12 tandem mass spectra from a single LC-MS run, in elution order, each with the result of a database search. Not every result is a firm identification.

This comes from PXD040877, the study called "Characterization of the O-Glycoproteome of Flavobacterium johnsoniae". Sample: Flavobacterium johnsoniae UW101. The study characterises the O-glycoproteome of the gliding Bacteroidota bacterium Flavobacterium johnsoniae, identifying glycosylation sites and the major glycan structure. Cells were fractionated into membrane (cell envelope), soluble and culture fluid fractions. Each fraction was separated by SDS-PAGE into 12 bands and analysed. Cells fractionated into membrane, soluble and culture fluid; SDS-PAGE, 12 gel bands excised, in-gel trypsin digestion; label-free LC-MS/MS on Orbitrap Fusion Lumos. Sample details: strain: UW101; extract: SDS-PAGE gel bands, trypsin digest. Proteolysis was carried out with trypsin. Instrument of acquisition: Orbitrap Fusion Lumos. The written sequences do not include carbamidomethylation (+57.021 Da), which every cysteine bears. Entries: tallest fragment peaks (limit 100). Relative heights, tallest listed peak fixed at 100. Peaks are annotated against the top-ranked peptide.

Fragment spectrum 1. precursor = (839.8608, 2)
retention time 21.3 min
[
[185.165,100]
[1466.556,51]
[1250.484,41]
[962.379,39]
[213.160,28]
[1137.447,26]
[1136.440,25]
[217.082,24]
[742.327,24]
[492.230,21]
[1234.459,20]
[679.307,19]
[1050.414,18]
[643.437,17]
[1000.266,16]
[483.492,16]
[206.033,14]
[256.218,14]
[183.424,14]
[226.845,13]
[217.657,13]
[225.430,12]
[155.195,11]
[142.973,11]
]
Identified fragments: y4 (492.23); y6 (742.33); y8 (962.38); y10 (1136.44); y11 (1250.48); y13 (1466.56); b2 (213.16); a2 (185.17); internal SE (217.08); y10 13C (1137.45)
Likeliest peptide: VISENSSGM(+31.99)YSSEEK 40%

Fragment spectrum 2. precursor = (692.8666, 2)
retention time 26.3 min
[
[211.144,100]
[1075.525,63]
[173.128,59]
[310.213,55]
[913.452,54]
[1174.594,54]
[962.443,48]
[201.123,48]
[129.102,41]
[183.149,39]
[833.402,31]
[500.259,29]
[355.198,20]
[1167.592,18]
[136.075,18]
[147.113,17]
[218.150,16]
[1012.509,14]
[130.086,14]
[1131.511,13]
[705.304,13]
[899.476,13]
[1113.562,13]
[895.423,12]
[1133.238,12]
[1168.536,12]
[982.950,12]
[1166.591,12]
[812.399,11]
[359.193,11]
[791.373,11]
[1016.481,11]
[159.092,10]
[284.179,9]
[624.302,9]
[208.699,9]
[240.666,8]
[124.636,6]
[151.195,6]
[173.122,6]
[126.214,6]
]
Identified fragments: y1 (147.11); y2 (218.15); y6 (705.30); y7 (833.40); y8 (962.44); y9 (1075.53); y10 (1174.59); b2 (211.14); b3 (310.21); b10 (1167.59); y1-H2O (129.10); y1-NH3 (130.09); y2-NH3 (201.12); a2 (183.15)
Likeliest peptide: (+26.02)-IAVIEKDNEEAK 85%
Modified residues: an acetaldehyde adduct on the N-terminus
Calculated monoisotopic mass: 1383.7246 Da
Error: -4.3 ppm
Matched intensity: 58%
Bond coverage: 7 of 11
From protein: Elongation factor Ts (tsf, A5FJI4)
Protein's organism: Flavobacterium johnsoniae

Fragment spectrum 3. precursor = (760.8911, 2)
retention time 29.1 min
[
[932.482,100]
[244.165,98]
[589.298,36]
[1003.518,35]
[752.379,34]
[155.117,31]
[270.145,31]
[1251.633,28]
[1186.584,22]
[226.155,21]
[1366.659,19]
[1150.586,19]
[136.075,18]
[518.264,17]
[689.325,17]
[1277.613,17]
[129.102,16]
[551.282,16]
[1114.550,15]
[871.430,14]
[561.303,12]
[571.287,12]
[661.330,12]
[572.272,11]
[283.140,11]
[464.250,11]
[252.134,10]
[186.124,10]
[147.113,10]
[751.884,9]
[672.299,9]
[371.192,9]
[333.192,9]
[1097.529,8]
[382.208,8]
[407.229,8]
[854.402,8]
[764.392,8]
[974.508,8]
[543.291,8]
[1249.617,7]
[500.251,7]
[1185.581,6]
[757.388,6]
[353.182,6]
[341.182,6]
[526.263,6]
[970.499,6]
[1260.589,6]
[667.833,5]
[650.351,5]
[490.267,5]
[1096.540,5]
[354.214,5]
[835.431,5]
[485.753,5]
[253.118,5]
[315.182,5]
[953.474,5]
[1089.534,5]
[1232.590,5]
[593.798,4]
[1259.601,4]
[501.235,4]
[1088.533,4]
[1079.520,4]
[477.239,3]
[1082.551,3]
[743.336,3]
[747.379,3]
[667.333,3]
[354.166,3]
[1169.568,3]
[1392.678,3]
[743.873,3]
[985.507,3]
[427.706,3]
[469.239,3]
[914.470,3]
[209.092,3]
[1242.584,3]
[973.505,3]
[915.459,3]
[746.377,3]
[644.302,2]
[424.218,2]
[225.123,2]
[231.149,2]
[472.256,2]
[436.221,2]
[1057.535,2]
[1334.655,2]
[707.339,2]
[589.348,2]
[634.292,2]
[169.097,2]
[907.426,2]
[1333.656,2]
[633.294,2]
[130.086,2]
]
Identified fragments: y1 (147.11); y2 (244.17); y3 (407.23); y4 (464.25); y5 (551.28); y6 (650.35); y7 (764.39); y8 (835.43); y9 (932.48); y10 (1003.52); y11 (1150.59); y12 (1251.63); y13 (1366.66); b1 (155.12); b2 (270.15); b3 (371.19); b4 (518.26); b5 (589.30); b7 (757.39); b8 (871.43); b8^2 (436.22); b9 (970.50); b9^2 (485.75); b10 (1057.54); b11 (1114.55); b12 (1277.61); y1-H2O (129.10); y1-NH3 (130.09); y2-H2O (226.16); y7-H2O (746.38); y9-H2O (914.47); y9-NH3 (915.46); y10-H2O (985.51); b2-H2O (252.13); b2-NH3 (253.12); b3-H2O (353.18); b3-NH3 (354.17); b4-H2O (500.25); b4-NH3 (501.24); b5-H2O (571.29); b5-NH3 (572.27); b8-NH3 (854.40); b8-NH3^2 (427.71); b9-NH3 (953.47); b9-NH3^2 (477.24); b11-H2O (1096.54); b11-NH3 (1097.53); b12-H2O (1259.60); b12-NH3 (1260.59); a4 (490.27); a5 (561.30); a12 (1249.62); precursor-H2O^2 (751.88); precursor-NH3^2 (752.38); internal AP (169.10); internal PAN (283.14); internal PANV (382.21); internal PANVS (469.24); internal PANVSG (526.26); imm(Y) (136.08)
Likeliest peptide: (+26.02)-KDTFAPANVSGYPK 90%
Modified residues: an acetaldehyde adduct on the N-terminus
Calculated monoisotopic mass: 1519.7671 Da
Error: +0.4 ppm
Matched intensity: 80%
Bond coverage: 13 of 13
From protein: Endonuclease/exonuclease/phosphatase (Fjoh_0074, A5FNW0)
Protein's organism: Flavobacterium johnsoniae

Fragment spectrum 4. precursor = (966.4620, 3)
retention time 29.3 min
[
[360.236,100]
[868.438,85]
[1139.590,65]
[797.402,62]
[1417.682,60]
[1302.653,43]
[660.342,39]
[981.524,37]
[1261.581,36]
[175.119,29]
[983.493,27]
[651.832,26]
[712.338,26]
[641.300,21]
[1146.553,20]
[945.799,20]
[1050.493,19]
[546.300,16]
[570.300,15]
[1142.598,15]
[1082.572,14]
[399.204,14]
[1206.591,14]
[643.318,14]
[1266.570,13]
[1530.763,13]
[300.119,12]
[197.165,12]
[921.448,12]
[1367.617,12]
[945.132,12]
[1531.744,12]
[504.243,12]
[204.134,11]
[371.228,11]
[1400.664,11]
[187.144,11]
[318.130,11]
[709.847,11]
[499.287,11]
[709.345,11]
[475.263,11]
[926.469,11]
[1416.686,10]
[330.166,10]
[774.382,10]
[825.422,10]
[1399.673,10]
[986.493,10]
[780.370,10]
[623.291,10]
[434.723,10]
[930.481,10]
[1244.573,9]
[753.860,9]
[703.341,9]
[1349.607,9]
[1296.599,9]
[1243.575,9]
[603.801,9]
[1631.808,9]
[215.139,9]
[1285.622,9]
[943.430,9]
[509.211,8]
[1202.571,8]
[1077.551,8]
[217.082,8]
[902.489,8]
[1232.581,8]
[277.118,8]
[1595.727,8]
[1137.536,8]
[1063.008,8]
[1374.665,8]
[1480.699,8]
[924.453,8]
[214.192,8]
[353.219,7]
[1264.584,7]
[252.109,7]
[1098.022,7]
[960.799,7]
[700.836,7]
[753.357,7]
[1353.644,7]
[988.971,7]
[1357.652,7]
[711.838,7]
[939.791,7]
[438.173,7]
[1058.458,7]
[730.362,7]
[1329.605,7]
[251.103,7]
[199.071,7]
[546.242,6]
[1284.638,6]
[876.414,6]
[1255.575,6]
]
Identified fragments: y2 (204.13); y5 (504.24); y6 (641.30); y7 (712.34); y8 (825.42); y9 (926.47); y10 (983.49); y11 (1146.55); y12 (1261.58); y13 (1374.67); y6-H2O (623.29); y12-H2O (1243.58); y12-H2O 13C (1244.57)
Likeliest peptide: VAKIEGAGMAFESETIDYGTIAHNADGK isolated at M+2 90%
Modified residues: none
Elemental formula: C125H195N33O44S
Calculated monoisotopic mass: 2894.3756 Da
Matched intensity: 14%
Bond coverage: 10 of 27
From protein: DUF1573 domain-containing protein (Fjoh_1722, A5FJ62)
Protein's organism: Flavobacterium johnsoniae

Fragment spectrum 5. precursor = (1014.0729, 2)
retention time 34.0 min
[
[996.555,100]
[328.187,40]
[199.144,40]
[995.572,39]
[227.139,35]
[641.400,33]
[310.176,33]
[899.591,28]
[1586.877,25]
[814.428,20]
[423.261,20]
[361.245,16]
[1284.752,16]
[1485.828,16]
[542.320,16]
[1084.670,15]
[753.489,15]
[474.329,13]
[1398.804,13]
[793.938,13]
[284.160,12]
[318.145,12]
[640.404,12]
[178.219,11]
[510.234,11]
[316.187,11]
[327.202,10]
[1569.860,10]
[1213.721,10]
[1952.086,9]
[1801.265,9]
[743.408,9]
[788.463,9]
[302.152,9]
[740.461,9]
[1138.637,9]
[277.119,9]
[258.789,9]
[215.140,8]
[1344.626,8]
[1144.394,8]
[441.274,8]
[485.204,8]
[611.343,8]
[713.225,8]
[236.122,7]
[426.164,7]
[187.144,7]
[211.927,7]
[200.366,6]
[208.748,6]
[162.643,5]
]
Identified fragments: y3 (361.25); y4 (474.33); y8 (899.59); y10 (1084.67); y11 (1213.72); y12 (1284.75); y13 (1398.80); y14 (1485.83); y15 (1586.88); y15^2 (793.94); b2 (227.14); b3 (328.19); b4 (441.27); b5 (542.32); b8 (814.43); y15-NH3 (1569.86); b3-H2O (310.18); b4-H2O (423.26); b6-H2O (611.34); a2 (199.14); internal TI-CO (187.14); internal TI (215.14); internal TIT (316.19); internal PTK (327.20); internal PTKVLT (640.40)
Likeliest peptide: (+26.02)-TVTITSNAEGQPTKVLTIK 85%
Modified residues: an acetaldehyde adduct on the N-terminus
Calculated monoisotopic mass: 2026.1310 Da
Error: +0.1 ppm
Matched intensity: 53%
Bond coverage: 11 of 18
From protein: DUF1573 domain-containing protein (Fjoh_1722, A5FJ62)
Protein's organism: Flavobacterium johnsoniae

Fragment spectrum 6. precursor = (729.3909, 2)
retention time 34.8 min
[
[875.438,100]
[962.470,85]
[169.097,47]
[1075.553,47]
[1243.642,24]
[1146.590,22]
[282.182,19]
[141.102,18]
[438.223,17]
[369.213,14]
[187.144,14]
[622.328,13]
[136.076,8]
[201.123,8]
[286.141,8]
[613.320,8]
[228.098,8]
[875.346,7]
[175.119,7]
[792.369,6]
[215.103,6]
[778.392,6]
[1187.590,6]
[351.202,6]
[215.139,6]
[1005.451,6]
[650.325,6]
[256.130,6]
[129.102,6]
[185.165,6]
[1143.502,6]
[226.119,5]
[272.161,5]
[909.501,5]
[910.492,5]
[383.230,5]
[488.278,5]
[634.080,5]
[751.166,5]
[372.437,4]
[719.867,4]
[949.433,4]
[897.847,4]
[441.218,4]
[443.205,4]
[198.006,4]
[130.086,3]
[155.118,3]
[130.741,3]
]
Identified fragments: y1 (175.12); y5 (650.33); y6 (778.39); y7 (875.44); y7^2 (438.22); y8 (962.47); y9 (1075.55); y10 (1146.59); y11 (1243.64); y11^2 (622.33); b2 (215.14); b4 (383.23); y11-H2O^2 (613.32); a2 (187.14); internal PA-CO (141.10); internal PA (169.10); internal LS (201.12); internal E(+14.02)A (215.10); internal PQ (226.12); internal ALS (272.16); internal PAL (282.18); internal PALS (369.21)
Likeliest peptide: LTPALSPQE(+14.02)AFNR 85%
Modified residues: methylation on E9
Elemental formula: C65H104N18O20
Calculated monoisotopic mass: 1456.7674 Da
Error: -0.1 ppm
Matched intensity: 77%
Bond coverage: 8 of 12
From protein: Peptidase family M4, thermolysin (Fjoh_0886, A5FLJ5)
Protein's organism: Flavobacterium johnsoniae

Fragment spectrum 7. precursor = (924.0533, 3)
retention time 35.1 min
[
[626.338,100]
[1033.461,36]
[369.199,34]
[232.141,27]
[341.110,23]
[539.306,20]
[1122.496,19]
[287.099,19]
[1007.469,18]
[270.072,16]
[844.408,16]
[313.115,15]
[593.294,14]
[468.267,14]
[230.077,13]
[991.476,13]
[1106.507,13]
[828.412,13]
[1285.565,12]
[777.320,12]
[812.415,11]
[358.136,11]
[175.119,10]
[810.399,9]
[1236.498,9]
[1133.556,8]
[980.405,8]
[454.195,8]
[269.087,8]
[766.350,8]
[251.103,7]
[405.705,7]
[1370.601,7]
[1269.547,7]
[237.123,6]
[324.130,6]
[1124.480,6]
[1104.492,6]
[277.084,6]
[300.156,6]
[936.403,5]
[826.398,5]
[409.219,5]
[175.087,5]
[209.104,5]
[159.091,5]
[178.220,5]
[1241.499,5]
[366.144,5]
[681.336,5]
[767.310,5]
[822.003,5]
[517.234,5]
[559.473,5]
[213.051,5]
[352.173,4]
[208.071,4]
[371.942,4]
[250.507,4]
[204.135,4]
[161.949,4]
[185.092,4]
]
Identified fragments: y1 (175.12); y2 (232.14); y3 (369.20); y4 (468.27); y5 (539.31); y6 (626.34); y7 (844.41); y8 (1007.47); y9 (1122.50); y10 (1285.57); b2 (230.08); b3 (287.10); b4 (358.14); b11 (1124.48); y3-NH3 (352.17); y7-H2O (826.40); y9-H2O (1104.49); y16-NH3^2 (980.41); b2-NH3 (213.05); b3-H2O (269.09); b3-NH3 (270.07); b4-NH3 (341.11); b5-NH3 (454.20); b8-NH3 (777.32); b12-NH3 (1236.50); internal AH (209.10); internal ALD (300.16); internal DAH (324.13); imm(W) (159.09)
Likeliest peptide: DNGALDAHW(+15.99)GAEMTYDYW(+31.99)SAVHGR 70%; alternatively DNGALDAHWGAEM(+15.99)TYDYW(+31.99)SAVHGR 15%; alternatively DNGALDAH(+15.99)WGAEMTYDYW(+31.99)SAVHGR 5%
From protein: Peptidase family M4, thermolysin (Fjoh_0886, A5FLJ5)
Protein's organism: Flavobacterium johnsoniae

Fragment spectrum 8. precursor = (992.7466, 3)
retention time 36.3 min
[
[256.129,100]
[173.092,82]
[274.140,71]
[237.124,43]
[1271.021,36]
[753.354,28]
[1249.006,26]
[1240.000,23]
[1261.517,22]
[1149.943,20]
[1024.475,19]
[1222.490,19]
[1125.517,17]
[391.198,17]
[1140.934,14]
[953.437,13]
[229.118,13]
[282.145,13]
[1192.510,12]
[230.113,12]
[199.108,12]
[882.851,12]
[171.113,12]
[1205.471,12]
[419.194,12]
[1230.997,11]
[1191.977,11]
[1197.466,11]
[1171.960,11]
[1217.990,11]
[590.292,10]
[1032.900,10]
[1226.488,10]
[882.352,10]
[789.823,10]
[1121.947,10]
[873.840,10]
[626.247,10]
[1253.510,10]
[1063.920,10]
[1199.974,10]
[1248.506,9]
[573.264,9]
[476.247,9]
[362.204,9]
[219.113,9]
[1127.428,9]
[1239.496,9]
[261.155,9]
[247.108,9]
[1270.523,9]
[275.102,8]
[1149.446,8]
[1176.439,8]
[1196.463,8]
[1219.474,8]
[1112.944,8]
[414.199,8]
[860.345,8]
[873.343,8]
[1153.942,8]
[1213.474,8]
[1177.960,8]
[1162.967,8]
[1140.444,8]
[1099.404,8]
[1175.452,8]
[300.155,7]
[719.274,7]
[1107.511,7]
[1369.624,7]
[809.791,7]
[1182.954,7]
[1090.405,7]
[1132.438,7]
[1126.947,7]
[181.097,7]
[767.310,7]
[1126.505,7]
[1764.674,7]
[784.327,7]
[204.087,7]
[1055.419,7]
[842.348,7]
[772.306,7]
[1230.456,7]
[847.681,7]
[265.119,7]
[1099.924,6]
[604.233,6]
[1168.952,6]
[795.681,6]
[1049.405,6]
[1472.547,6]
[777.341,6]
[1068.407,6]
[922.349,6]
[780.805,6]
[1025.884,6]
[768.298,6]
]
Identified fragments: y2 (261.16); y3 (362.20); y4 (476.25); y5 (590.29); y6 (753.35); y8 (953.44); y9 (1024.48); y10 (1125.52); y15^2 (882.35); y18^2 (1063.92); y22^2 (1270.52); b2 (173.09); b3 (274.14); y4-NH3^2 (230.11); y5-NH3 (573.26); y10-H2O (1107.51); y15-H2O^2 (873.34); y15-NH3^2 (873.84); y18-NH3^2 (1055.42); y20-NH3^2 (1162.97); y21-NH3^2 (1213.47); y22-H2O^2 (1261.52); b3-H2O (256.13); b4-H2O (419.19); internal PTT-H2O (282.15); internal PTT (300.16); internal PTTN (414.20); y15^2 13C (882.85)
Likeliest peptide: TATYPTTNFTDADNNWTAAEYNNTNK + a calcium ion in place of two protons (+37.947 Da) (site open) 90%
From protein: Peptidase family M4, thermolysin (Fjoh_0886, A5FLJ5)
Protein's organism: Flavobacterium johnsoniae

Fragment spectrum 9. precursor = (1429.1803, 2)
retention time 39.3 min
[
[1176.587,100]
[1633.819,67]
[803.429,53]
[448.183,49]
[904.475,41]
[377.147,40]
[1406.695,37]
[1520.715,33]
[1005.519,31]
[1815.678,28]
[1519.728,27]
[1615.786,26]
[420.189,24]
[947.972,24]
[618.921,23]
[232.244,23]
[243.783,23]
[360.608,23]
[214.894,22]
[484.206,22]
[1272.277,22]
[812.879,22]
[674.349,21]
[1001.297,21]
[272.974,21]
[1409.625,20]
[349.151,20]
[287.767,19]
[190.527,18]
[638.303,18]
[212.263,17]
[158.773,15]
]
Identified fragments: y7 (803.43); y8 (904.48); y9 (1005.52); y11 (1176.59); y14 (1520.72); y15 (1633.82); b3 (377.15); b4 (448.18); y15-H2O (1615.79); a3 (349.15); a4 (420.19)
Likeliest peptide: FDNAYGTNDLILN(+0.98)TQGNTTSNNEVLK 45%; alternatively FDNAYGTNDLILNTQ(+0.98)GNTTSNNEVLK 45%
From protein: Hypothetical lipoprotein (Fjoh_5006, A5F9W8)
Protein's organism: Flavobacterium johnsoniae

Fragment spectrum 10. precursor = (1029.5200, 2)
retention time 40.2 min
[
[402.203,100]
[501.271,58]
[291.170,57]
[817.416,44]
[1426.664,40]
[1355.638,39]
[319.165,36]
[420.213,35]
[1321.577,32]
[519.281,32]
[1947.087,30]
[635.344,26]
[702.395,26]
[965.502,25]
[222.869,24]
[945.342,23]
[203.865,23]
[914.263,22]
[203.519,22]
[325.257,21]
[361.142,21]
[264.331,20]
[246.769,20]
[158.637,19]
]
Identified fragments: y6 (702.40); y7 (817.42); y11 (1355.64); y12 (1426.66); b2 (319.17); b3 (420.21); b4 (519.28); b3-H2O (402.20); b4-H2O (501.27); a2 (291.17)
Likeliest peptide: (+42.01)-LYTVLANNYFDANQNKK 35%

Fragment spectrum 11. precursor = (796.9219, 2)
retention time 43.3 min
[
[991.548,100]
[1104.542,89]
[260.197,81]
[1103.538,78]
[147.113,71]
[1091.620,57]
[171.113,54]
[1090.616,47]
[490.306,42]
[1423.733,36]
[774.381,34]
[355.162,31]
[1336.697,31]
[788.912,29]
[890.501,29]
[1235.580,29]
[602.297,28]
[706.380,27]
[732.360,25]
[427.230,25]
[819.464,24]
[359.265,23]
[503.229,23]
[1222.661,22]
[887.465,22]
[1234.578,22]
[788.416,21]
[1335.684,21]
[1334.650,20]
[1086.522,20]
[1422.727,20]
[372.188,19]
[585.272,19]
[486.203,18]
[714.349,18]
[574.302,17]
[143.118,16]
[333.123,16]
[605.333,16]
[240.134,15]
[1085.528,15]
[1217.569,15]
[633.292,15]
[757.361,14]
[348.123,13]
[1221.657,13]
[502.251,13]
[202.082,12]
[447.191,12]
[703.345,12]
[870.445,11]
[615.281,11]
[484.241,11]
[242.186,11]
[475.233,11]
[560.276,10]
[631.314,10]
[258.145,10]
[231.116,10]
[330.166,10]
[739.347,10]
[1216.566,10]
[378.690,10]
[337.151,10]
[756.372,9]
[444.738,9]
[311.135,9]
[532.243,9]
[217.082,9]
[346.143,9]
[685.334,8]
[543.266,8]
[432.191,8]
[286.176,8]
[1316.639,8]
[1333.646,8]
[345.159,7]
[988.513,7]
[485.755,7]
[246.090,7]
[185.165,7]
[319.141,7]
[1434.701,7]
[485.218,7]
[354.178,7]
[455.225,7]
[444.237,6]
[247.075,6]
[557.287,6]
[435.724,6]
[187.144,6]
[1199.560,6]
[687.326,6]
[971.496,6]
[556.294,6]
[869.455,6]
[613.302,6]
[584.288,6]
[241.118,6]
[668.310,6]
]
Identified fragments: y1 (147.11); y2 (260.20); y3 (359.27); y4 (490.31); y5 (605.33); y6 (706.38); y7 (819.46); y8 (890.50); y9 (991.55); y10 (1090.62); y11 (1221.66); y13 (1422.73); b1 (171.11); b2 (258.15); b3 (372.19); b4 (503.23); b5 (602.30); b6 (703.35); b7 (774.38); b8 (887.47); b8^2 (444.24); b9 (988.51); b10 (1103.54); b11 (1234.58); b12 (1333.65); y2-H2O (242.19); b2-H2O (240.13); b2-NH3 (241.12); b3-H2O (354.18); b3-NH3 (355.16); b4-H2O (485.22); b4-NH3 (486.20); b5-H2O (584.29); b5-NH3 (585.27); b6-H2O (685.33); b7-H2O (756.37); b7-NH3 (757.36); b7-H2O^2 (378.69); b8-H2O (869.46); b8-NH3 (870.45); b8-NH3^2 (435.72); b9-H2O^2 (485.76); b10-H2O (1085.53); b10-NH3 (1086.52); b10-H2O^2 (543.27); b11-H2O (1216.57); a1 (143.12); a4 (475.23); a5 (574.30); precursor-NH3^2 (788.42); internal SN (202.08); internal TD (217.08); internal MV (231.12); internal NM (246.09); internal DM (247.08); internal TAL (286.18); internal LTD (330.17); internal SNM (333.12); internal NMV (345.16); internal DMV (346.14); internal TDM (348.12); internal SNMV (432.19); internal TDMV (447.19); precursor-NH3^2 13C (788.91); y10 13C (1091.62); b10 13C (1104.54); b11 13C (1235.58)
Likeliest peptide: (+42.01)-KSNMVTALTDMVIK 90%
Modified residues: acetylation on the N-terminus
Elemental formula: C68H121N17O22S2
Calculated monoisotopic mass: 1591.8314 Da
Error: -1.3 ppm
Matched intensity: 78%
Bond coverage: 13 of 13
From protein: Chitinase ChiA (chiA, A5FB63)
Protein's organism: Flavobacterium johnsoniae

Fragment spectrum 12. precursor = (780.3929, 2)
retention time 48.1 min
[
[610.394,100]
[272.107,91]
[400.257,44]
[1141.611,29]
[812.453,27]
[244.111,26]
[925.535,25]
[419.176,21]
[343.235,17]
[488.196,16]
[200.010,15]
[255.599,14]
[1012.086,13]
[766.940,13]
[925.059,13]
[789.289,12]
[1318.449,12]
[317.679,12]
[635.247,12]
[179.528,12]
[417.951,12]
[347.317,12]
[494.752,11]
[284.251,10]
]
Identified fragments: y3 (343.24); y4 (400.26); y6 (610.39); y8 (812.45); y9 (925.54); y11 (1141.61); b2 (272.11); b3 (419.18); b5 (635.25); b4-H2O (488.20); a2 (244.11)
Likeliest peptide: (+26.02)-MNFSELSDPLGPVK 90%
Modified residues: an acetaldehyde adduct on the N-terminus
Calculated monoisotopic mass: 1558.7701 Da
Error: +0.7 ppm
Matched intensity: 71%
Bond coverage: 7 of 13
From protein: VWFA domain-containing protein (Fjoh_2058, A5FI82)
Protein's organism: Flavobacterium johnsoniae